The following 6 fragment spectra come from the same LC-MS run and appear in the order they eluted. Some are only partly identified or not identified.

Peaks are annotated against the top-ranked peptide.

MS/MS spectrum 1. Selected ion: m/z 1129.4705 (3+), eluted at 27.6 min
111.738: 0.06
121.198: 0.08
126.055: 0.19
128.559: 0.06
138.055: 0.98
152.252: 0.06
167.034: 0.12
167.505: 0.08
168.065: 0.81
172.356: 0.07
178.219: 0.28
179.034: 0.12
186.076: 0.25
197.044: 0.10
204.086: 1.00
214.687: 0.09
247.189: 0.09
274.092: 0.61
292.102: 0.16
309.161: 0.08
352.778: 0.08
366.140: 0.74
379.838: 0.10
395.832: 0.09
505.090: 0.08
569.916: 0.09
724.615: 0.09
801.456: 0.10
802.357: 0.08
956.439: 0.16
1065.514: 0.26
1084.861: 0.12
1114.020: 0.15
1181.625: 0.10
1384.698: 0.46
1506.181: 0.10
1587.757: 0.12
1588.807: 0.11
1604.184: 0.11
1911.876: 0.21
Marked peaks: nothing assigned
Top candidate: no confident match

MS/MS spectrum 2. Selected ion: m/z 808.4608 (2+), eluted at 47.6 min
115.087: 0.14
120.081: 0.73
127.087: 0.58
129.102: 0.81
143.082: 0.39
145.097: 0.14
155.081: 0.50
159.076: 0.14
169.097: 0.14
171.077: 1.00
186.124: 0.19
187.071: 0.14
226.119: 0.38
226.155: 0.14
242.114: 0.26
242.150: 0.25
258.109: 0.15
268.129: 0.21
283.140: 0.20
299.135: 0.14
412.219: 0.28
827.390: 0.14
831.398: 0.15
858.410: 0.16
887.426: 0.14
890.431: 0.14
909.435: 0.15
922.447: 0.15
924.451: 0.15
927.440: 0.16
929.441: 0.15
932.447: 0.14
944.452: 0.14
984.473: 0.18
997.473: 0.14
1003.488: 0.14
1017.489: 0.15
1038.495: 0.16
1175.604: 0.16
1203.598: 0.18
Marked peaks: nothing assigned
Top candidate: not identified

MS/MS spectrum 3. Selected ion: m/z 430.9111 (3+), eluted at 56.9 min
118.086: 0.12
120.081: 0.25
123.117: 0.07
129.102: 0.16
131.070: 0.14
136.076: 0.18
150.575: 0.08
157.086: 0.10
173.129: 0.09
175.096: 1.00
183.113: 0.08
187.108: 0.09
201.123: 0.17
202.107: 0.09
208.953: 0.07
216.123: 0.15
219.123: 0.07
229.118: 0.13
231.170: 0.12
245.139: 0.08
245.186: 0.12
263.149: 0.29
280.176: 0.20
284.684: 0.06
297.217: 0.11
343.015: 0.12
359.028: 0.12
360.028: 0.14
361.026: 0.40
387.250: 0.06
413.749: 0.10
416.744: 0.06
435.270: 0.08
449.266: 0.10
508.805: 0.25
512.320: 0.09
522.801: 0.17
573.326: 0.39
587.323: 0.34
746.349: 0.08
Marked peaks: 118.086 y1+, 120.081 imm. F, 229.118 y2-H2O+, 413.749 b7++, 449.266 b8++, 512.320 b4+, 522.801 b9++, 587.323 b10++
Top candidate: RLLEASRAFEV, high
Calculated monoisotopic mass: 1289.7092 Da
Precursor error: +1.8 ppm
Bond coverage: 5 of 10
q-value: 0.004
From protein: Fatty acid synthase (FASN, P49327)
Protein positions: 936-946

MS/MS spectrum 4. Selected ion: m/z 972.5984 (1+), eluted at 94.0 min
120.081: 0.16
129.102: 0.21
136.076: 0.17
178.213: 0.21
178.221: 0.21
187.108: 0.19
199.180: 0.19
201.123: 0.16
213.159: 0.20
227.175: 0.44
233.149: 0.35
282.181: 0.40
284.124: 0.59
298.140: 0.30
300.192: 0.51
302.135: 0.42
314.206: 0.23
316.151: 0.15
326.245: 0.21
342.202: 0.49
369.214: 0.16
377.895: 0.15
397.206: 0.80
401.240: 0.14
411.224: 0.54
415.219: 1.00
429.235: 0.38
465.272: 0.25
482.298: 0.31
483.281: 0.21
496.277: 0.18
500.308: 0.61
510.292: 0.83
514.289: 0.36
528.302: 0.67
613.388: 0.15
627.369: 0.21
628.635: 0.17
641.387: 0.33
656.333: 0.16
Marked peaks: 199.180 a2+, 227.175 b2+, 233.149 y2+, 282.181 internal SVL-H2O, 284.124 internal DSV-H2O, 298.140 internal LDS-H2O, 300.192 internal SVL, 302.135 internal DSV, 314.206 a3+, 316.151 internal LDS, 342.202 b3+, 401.240 a4+, 411.224 b4-H2O+, 415.219 internal LDSV, 429.235 b4+, 500.308 a5+, 510.292 b5-H2O+, 528.302 b5+, 613.388 y6-H2O+, 641.387 b6+
Top candidate: LLDSVLVTL, moderate; else LVESVIILS, very low

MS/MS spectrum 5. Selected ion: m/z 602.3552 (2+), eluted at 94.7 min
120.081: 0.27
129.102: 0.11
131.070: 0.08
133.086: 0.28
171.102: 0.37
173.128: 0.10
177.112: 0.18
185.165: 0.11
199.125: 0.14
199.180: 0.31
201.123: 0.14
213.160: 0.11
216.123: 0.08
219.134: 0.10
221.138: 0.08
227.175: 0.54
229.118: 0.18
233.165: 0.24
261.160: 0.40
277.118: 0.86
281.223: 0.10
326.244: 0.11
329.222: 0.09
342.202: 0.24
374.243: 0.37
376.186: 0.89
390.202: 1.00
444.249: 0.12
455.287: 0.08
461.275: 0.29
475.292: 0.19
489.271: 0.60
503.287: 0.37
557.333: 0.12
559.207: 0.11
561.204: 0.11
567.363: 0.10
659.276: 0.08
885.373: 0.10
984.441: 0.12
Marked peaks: nothing assigned
Top candidate: no peptide assigned

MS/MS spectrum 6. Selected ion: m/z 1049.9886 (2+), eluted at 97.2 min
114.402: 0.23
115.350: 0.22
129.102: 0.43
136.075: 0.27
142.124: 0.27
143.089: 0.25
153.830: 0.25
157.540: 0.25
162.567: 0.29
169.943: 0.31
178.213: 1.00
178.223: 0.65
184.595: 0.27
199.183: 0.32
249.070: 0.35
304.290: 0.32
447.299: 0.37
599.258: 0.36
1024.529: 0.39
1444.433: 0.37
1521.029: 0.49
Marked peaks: nothing assigned
Top candidate: unassigned

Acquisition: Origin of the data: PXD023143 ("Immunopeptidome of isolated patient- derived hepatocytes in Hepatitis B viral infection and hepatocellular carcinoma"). The sample was prepared from Homo sapiens. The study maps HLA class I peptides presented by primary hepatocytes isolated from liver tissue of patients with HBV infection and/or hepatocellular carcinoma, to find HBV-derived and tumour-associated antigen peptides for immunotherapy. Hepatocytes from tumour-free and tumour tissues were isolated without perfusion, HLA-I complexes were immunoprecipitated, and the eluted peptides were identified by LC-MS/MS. Experimental condition: extract: HLA-I bound peptides (immunoprecipitation). Was there a digestion step? No, the peptides were measured without protease treatment. Instrument: Orbitrap Fusion Lumos, HCD.